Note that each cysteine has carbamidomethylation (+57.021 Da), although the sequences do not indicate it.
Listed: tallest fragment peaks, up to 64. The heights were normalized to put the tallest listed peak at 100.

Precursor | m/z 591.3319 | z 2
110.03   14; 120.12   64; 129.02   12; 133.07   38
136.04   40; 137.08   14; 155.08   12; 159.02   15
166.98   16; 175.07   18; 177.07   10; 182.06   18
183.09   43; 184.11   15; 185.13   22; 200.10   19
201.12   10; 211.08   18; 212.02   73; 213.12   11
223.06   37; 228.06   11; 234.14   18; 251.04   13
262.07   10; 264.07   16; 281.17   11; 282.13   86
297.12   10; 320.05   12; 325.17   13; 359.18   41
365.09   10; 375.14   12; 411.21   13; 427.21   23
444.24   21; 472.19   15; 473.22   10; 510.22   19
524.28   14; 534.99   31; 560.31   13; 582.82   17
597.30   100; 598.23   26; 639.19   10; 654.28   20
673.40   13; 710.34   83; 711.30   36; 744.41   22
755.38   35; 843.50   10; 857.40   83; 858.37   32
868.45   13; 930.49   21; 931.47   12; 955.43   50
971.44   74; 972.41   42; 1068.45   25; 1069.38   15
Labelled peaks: Imm-F (120.12), y1-H2O (166.98), a2 (183.09), y1 (185.13), b2 (211.08), y2-H2O (264.07), y2 (282.13), a3 (297.12), b3 (325.17), y3 (411.21), a4 (444.24), b4 (472.19), y4 (510.22), y9²⁺ (534.99), y5 (597.30), y5 13C (598.23), b6-H2O (654.28), y6 (710.34), y6 13C (711.30), y7 (857.40), y7 13C (858.37), y8 (971.44), y8 13C (972.41), y9 (1068.45), y9 13C (1069.38)
First choice: LPNFLSVEPR(+10) [99%]
Mods: a heavy SILAC label on R10; Formula: C48[13C]6H86N10[15N]4O15; Explained intensity: 55%; From protein: RNA polymerase-associated protein LEO1 (LEO1, Q8WVC0); Species: Homo sapiens; Measured neutral mass: 1180.649 Da

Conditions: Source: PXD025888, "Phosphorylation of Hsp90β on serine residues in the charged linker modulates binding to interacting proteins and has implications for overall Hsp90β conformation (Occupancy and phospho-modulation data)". The sample was obtained from Homo sapiens. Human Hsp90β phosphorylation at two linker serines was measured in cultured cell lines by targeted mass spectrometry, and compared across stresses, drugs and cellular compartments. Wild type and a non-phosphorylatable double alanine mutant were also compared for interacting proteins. Analysis was carried out on Orbitrap Fusion. The fragment scans are low resolution (about ±0.5 m/z).